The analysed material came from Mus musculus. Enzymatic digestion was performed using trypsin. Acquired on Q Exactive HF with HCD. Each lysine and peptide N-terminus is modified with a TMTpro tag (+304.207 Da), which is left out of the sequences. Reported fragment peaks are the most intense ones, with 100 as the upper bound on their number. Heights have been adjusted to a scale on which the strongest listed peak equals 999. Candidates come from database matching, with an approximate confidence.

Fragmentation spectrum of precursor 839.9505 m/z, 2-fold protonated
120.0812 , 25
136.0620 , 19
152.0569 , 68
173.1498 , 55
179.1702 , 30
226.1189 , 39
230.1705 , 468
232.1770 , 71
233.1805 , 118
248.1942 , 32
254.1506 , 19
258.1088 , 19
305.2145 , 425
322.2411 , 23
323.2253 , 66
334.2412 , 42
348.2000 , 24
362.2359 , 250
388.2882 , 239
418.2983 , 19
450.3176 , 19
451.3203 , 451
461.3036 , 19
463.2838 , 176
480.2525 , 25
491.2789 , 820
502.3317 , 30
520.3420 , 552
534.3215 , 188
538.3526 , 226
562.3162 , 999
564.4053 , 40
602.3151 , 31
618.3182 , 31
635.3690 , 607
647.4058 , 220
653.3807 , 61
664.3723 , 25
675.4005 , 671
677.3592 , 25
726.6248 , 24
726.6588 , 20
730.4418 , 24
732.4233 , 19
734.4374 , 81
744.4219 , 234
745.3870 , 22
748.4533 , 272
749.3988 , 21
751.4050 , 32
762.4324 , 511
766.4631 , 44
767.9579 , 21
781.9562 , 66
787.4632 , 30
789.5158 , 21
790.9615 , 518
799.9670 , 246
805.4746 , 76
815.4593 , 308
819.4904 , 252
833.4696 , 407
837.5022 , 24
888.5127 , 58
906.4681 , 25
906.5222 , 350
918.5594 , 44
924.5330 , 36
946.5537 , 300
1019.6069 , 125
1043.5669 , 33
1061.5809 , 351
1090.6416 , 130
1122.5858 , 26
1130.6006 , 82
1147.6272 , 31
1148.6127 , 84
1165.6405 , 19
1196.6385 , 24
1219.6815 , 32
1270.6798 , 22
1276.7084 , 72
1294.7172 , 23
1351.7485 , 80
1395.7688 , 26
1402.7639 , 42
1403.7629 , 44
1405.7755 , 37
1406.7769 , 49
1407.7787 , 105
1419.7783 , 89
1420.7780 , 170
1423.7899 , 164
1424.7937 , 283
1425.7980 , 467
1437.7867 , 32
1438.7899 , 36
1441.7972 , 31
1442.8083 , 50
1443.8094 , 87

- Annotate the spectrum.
  451.3203 [y1 +K] | 618.3182 [y2 +S(ph)] | 362.2359 [b1 +G] | 491.2789 [b2 +E] | 562.3162 [b3 +A] | 675.4005 [b4 +L] | 762.4324 [b5 +S] | 833.4696 [b6 +A] | 946.5537 [b7 +L] | 1061.5809 [b8 +D] | 520.3420 [y2-H3PO4] | 635.3690 [y3-H3PO4] | 748.4533 [y4-H3PO4] | 819.4904 [y5-H3PO4] | 906.5222 [y6-H3PO4] | 1019.6069 [y7-H3PO4] | 1090.6416 [y8-H3PO4] | 1219.6815 [y9-H3PO4] | 744.4219 [b5-H2O] | 815.4593 [b6-H2O] | 1043.5669 [b8-H2O] | 1130.6006 [b9-H3PO4] | 334.2412 [a1] | 463.2838 [a2] | 534.3215 [a3] | 647.4058 [a4] | 734.4374 [a5] | 805.4746 [a6] | 918.5594 [a7] | 790.9615 [prec-H3PO4++] | 305.2145 [whole tag]

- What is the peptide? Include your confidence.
  GEALSALDS(ph)K
How sure: secure, 99%
Other candidates: none close

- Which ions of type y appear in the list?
  y1 and y2.

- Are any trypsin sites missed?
  No site was missed.